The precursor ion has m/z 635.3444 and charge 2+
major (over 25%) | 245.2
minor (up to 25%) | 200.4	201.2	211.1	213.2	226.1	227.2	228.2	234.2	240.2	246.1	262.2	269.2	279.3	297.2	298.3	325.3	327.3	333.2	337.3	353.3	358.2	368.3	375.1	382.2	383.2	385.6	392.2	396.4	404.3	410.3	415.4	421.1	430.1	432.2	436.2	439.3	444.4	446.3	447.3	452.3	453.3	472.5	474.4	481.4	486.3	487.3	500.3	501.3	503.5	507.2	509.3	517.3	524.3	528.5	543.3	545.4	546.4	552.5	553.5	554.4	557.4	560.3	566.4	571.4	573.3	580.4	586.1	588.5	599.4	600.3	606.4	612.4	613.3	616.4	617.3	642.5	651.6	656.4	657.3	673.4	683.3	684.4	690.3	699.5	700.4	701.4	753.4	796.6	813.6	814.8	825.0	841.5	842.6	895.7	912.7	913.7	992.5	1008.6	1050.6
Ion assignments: 213.2 b2+, 245.2 y2+, 327.3 b3+, 358.2 y3+, 446.3 a4+, 474.4 b4+, 500.3 y5+, 545.4 b5+, 599.4 b6-NH3+, 616.4 b6+, 617.3 b6+ isotope, 656.4 b7-NH3+, 657.3 b7-NH3+ isotope, 673.4 b7+, 841.5 b9+, 842.6 b9+ isotope, 912.7 b10+, 913.7 b10+ isotope
Peptide: VINFAAGPAALPE [confident, 99%]
Chemical formula: C59H92N14O17; Theoretical neutral mass: 1268.6765 Da; Intensity explained: 44%; Backbone bonds with an ion: 10 of 12; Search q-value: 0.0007; Cleavage: one end was not made by the enzyme; Order not fixed by the main ion series: V1-I2, P12-E13

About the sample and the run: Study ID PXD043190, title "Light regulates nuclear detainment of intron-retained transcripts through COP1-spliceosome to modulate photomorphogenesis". Sample source (organism): Arabidopsis thaliana. Conditions of this sample: genotype: DCS4 overexpression (Flag tag); treatment: immunoprecipitation bait DCS4 (Flag tag). Enzyme: trypsin. The fragmentation method was HCD, and the measurements were made on Orbitrap Fusion. Expect fragment mass errors of up to 0.5 m/z.